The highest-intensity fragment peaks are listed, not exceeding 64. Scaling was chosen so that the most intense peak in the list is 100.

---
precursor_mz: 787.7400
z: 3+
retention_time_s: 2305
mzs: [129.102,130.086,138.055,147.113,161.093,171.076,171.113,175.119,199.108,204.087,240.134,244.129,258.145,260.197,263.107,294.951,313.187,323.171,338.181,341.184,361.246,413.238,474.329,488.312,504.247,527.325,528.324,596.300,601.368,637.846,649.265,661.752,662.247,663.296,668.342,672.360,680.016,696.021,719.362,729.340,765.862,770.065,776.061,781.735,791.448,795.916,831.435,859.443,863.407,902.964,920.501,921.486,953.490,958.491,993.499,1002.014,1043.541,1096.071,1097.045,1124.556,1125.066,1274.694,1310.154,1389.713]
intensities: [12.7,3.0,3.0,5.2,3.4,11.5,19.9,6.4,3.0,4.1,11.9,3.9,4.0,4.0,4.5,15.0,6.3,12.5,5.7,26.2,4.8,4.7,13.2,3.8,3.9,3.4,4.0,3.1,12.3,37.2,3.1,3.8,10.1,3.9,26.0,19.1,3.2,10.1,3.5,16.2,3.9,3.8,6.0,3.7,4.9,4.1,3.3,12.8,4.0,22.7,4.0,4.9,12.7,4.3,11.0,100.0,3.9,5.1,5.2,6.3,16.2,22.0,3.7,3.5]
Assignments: y1+ +K = 147.113, y2+ +I = 260.197, y3+ +T = 361.246, y4+ +I = 474.329, y7+ +TTD = 791.448, y8+ +E = 920.501, y11+ +PEK = 1274.694, y11++ = 637.846, y12+ +D = 1389.713, y16++ = 859.443, y17++ +S = 902.964, y18++ +T = 953.490, y19++ +P = 1002.014, y21++ +ST = 1096.071, y22++ +G = 1124.556, b2+ +LG = 171.113, b3+ +S = 258.145, y1-H2O+ = 129.102, y1-NH3+ = 130.086, y19-NH3++ = 993.499, y20-H2O++ = 1043.541, b3-H2O+ = 240.134, b4-H2O+ = 341.184, precursor-H2O+++ = 781.735, int(TP) = 199.108, y22++ isotope = 1125.066
Leading candidate: LGSTPTSGASIDPEKETTDITIK (high, 99%)
Mods: none; Calculated mass: 2360.1959 Da; Explained intensity: 60%; Source protein: Adhesion G-protein coupled receptor V1 (ADGRV1, Q8WXG9); Protein positions: 1675-1697; Measured neutral mass: 2360.198 Da; Order not shown by the fragments: G8-I11, P13-K15, T17-D19

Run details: Organism: Homo sapiens. The peptides result from digestion with trypsin. Fragmentation was carried out by HCD.